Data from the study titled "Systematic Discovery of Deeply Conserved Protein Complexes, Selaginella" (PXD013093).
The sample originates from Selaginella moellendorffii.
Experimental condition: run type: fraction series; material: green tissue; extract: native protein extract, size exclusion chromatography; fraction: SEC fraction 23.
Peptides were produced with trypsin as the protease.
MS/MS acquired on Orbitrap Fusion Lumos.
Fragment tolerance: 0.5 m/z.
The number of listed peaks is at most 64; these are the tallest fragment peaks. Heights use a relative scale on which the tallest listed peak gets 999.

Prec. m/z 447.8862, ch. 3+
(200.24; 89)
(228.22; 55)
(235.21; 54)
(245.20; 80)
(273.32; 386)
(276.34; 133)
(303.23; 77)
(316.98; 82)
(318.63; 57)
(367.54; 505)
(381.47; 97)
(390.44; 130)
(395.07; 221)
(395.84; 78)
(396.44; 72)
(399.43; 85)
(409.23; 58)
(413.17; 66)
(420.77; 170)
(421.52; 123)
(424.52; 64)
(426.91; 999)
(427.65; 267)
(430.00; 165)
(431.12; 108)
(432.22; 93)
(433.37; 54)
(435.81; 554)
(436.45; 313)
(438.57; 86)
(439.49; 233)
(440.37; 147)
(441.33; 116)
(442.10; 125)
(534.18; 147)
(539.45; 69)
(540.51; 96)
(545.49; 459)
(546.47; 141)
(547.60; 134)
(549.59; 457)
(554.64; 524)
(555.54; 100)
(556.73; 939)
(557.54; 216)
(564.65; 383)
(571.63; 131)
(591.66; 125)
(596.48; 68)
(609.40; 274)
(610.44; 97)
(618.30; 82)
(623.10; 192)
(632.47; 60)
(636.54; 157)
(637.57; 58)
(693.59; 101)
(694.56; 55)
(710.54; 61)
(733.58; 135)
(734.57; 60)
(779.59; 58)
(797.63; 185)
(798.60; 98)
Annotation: y(3) (303.23); y(5) (539.45); y(6) (596.48); y(7) (693.59); y(9)^2+ (439.49); y(11)^2+ (554.64); b(2) (235.21); y(2)-H2O (228.22); b(5)-H2O (534.18); p-H2O^3+ (442.10); y(7) 13C (694.56)
Peptide call: SM[+15.9949]TESPPGVHGVK (0.90)
Molecular formula: C56H92N16O20S
Matched intensity: 13%
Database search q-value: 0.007
Taxon: Selaginella moellendorffii
Observed mass: 1340.637 Da